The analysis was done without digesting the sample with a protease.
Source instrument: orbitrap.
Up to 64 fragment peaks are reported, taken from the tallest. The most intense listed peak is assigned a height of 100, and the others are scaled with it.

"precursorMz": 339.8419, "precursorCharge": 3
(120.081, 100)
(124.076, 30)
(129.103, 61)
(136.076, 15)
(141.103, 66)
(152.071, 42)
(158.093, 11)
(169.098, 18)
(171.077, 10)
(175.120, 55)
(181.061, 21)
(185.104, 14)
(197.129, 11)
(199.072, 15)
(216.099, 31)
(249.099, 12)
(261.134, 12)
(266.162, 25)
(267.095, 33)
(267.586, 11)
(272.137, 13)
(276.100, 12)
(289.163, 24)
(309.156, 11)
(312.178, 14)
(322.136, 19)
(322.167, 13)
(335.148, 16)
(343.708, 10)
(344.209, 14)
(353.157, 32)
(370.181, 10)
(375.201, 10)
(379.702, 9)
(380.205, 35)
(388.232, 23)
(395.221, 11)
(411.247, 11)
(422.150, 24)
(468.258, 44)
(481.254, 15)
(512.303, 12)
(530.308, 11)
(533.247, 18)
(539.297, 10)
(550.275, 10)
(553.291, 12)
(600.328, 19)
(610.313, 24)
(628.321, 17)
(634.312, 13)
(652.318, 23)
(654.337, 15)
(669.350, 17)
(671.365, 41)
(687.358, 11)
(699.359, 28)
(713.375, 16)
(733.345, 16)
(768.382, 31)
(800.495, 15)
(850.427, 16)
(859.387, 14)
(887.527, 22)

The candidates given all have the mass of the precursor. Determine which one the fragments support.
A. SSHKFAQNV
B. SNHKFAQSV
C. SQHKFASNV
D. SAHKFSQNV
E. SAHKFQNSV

C (SQHKFASNV). The matched b and y ions number 0 for A, 0 for B, 5 for C, 0 for D and 1 for E.

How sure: probable
Peak identities: b2+ 216.099, b3+ 353.157, b4+ 481.254, b5+ 628.321, b6+ 699.359, b2-NH3+ 199.072, b3-H2O+ 335.148, b5-H2O+ 610.313, b7-H2O+ 768.382, a5+ 600.328, a6+ 671.365, imm. F 120.081